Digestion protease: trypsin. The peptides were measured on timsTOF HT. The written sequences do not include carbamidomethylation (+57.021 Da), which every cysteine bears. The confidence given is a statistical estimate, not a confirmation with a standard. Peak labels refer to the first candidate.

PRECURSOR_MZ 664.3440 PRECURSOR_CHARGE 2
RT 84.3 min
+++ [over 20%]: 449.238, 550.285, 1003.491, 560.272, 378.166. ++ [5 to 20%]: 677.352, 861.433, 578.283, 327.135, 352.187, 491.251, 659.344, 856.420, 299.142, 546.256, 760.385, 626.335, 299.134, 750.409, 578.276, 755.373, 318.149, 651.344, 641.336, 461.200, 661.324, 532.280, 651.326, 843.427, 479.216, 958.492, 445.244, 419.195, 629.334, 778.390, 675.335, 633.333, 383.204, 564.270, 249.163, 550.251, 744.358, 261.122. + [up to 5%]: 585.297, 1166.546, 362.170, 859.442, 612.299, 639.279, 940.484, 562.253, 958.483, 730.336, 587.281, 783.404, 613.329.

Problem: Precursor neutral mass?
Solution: 1326.673 Da, obtained as 2 × (m/z − 1.00728).

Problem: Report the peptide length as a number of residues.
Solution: A total of 12 residues.

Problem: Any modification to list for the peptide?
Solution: None.

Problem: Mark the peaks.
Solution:
261.122,PY internal
352.187,y(3)
362.170,TPY internal
378.166,b(3)
419.195,TPYG internal
449.238,y(4)
479.216,DYLS internal
491.251,b(4)
532.280,y(5)-H2O
550.285,y(5)
560.272,b(5)-H2O
578.283,b(5)
633.333,y(6)-H2O
651.344,y(6)
659.344,b(6)-H2O
677.352,b(6)
750.409,y(7)
760.385,b(7)-H2O
778.390,b(7)
861.433,b(8)-H2O
958.492,b(9)-H2O

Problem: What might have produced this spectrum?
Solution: VDYLSVTTPYGI - 0.99

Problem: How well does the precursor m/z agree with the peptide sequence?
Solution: The m/z should be 664.3426 in theory, so the error is +2.0 ppm.

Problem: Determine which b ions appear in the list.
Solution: b3, b4, b5, b6 and b7.